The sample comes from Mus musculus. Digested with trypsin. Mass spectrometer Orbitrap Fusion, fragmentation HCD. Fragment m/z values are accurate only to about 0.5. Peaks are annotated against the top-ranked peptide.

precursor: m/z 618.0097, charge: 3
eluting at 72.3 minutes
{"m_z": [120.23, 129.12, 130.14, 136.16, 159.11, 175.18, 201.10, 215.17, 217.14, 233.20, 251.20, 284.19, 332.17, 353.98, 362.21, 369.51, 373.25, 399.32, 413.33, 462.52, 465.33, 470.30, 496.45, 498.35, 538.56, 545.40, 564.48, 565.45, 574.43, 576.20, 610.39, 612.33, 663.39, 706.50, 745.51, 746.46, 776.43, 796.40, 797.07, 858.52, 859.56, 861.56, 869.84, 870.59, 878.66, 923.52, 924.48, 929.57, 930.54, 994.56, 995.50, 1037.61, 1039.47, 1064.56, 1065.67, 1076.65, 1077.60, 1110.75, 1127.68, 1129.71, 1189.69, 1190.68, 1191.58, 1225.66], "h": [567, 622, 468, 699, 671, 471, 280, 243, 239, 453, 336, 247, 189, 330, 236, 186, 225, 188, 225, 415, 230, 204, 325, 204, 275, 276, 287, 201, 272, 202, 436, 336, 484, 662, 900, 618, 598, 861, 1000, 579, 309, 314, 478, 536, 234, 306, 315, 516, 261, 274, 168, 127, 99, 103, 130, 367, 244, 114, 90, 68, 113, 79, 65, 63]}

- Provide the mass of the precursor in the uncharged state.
  Computed: 1851.007 Da. Method: (m/z − 1.00728) × 3.

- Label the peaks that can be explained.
  120.23 is immonium F, 159.11 is immonium W, 175.18 is y1, 233.20 is b2-H2O, 251.20 is b2, 332.17 is b5++, 362.21 is b3-H2O, 373.25 is y6++, 399.32 is y3-NH3, 462.52 is b7++, 465.33 is y8++, 545.40 is y4, 612.33 is parent-H2O+++, 663.39 is b5, 745.51 is y6, 776.43 is b6, 858.52 is y7, 859.56 is y7 isotope, 923.52 is b7, 929.57 is y8, 930.54 is y8 isotope, 994.56 is b8, 995.50 is b8 isotope, 1076.65 is y9, 1077.60 is y9 isotope, 1189.69 is y10, 1190.68 is y10 isotope

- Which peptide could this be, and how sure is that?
  HLEPWLFAIEAEKLR (99%)

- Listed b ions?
  b2, b5, b6, b7 and b8.

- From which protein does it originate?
  Nuclear exosome regulator NRDE2 (Nrde2, Q80XC6), residues 1038 to 1052.

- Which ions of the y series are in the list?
  y1, y4, y6, y7, y8, y9 and y10.

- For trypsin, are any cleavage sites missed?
  The peptide has 1, after K13.